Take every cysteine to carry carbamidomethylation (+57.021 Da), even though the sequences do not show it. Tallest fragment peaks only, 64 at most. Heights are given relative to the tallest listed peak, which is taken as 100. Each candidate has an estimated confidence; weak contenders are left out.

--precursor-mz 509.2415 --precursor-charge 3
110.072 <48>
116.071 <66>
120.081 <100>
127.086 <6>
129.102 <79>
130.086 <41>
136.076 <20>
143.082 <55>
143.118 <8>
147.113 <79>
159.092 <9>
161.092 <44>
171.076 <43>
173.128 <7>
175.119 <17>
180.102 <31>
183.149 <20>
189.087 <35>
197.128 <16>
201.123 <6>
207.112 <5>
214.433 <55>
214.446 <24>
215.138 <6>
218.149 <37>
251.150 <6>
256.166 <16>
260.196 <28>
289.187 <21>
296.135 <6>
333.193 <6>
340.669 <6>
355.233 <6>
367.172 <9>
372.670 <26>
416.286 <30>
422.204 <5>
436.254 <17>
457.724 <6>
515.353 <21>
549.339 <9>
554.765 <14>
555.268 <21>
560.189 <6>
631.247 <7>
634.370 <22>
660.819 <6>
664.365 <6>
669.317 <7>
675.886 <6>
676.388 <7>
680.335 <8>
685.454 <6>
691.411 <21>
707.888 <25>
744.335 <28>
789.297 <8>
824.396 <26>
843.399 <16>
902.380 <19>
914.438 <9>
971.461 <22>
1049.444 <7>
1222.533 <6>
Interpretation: STAGTHFCDIFAAK (prob. 99%)
Modified residues: only the fixed ones; Elemental formula: C67H100N18O21S; Matched intensity: 52%; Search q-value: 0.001; Observed mass: 1524.703 Da
Fragment annotation: immonium F (120.081), y1 (147.113), y1-H2O (129.102), internal-AA (143.082), immonium H (110.072), a2 (161.092), b2-H2O (171.076), y1-NH3 (130.086), y2 (218.149), b2 (189.087), y7 (824.396), y8 (971.461), y3 (289.187), y4 (436.254), y9²⁺ (554.765), y5 (549.339), internal-AGTH (367.172), y12²⁺ (669.317), internal-HFCD (560.189), y2-NH3 (201.123), internal-GTH (296.135), y6 (664.365)
Likely co-fragmented peptide: LM(ox)DRPDVAVVGVIK (3+, m/z 509.96): y2 (260.196), y4 (416.286), y5 (515.353), y7 (685.454), b6 (744.335), b7 (843.399), b8 (914.438)

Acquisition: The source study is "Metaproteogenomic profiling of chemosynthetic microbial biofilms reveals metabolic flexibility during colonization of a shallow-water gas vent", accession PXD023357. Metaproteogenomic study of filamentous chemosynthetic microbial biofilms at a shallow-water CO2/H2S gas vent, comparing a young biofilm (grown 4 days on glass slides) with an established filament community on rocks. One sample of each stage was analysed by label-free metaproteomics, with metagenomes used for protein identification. Experimental condition: organism: microbial mat metagenome (Epsilon- and Gammaproteobacteria); material: filamentous microbial biofilm; setting: shallow-water marine gas vent, about 3 m depth; extract: total protein, Laemmli buffer and urea, in-gel trypsin digest; method: label-free nanoLC-MS/MS, C18, Q Exactive HF, data-dependent acquisition. Protein digestion was performed with trypsin.